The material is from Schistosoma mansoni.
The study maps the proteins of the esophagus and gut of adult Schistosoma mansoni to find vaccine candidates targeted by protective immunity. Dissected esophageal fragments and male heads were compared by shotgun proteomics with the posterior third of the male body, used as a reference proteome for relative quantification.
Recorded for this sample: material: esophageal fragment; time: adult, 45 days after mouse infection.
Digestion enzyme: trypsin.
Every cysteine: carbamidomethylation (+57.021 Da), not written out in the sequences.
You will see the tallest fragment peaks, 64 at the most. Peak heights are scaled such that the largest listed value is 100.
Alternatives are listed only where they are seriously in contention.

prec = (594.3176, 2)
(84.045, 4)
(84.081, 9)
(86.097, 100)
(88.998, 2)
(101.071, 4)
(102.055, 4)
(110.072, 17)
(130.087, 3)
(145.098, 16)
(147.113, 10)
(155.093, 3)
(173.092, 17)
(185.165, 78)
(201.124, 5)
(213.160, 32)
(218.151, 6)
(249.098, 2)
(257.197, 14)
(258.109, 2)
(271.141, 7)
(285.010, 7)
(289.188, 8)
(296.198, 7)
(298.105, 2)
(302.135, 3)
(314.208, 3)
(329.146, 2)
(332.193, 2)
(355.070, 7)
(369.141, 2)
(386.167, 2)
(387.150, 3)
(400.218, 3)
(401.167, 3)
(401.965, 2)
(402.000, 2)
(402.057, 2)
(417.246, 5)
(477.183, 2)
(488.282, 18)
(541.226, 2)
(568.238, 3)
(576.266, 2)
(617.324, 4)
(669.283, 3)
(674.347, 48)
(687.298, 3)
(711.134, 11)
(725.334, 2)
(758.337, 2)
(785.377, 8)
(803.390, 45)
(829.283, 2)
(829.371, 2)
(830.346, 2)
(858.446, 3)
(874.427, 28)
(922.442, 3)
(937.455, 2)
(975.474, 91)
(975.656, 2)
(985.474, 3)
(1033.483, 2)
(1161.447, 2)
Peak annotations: y1+ +K 147.11, y2+ +A 218.15, y3+ +A 289.19, y4+ +Q 417.25, y5+ +A 488.28, y6+ +E 617.32, y7+ +G 674.35, y8+ +E 803.39, y9+ +A 874.43, y10+ +T 975.47, b2+ +IV 213.16, b3+ +T 314.21, y1-NH3+ 130.09, y2-NH3+ 201.12, y4-NH3+ 400.22, y8-H2O+ 785.38, b3-H2O+ 296.20, a2+ 185.17, int TA-CO 145.10, int TA 173.09, int AEG 258.11, int AQA 271.14, int TAE 302.14, int EAQ 329.15, int GEAQ 386.17, int AEGE 387.15, imm E-H2O 84.05, imm K-NH3 84.08, imm L/I 86.10, imm Q 101.07, imm E 102.06
What it could be:
1) IVTAEGEAQAAK, probability 99%
Modified residues: none | Formula: C50H86N14O19 | Theoretical neutral mass: 1186.6194 Da | Mass error: +1.1 ppm | Explained intensity: 82% | Bonds covered: 10 of 11 | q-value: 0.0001 | Taxon: Schistosoma mansoni | Measured neutral mass: 1186.621 Da | Stretches of unproven order: I1-V2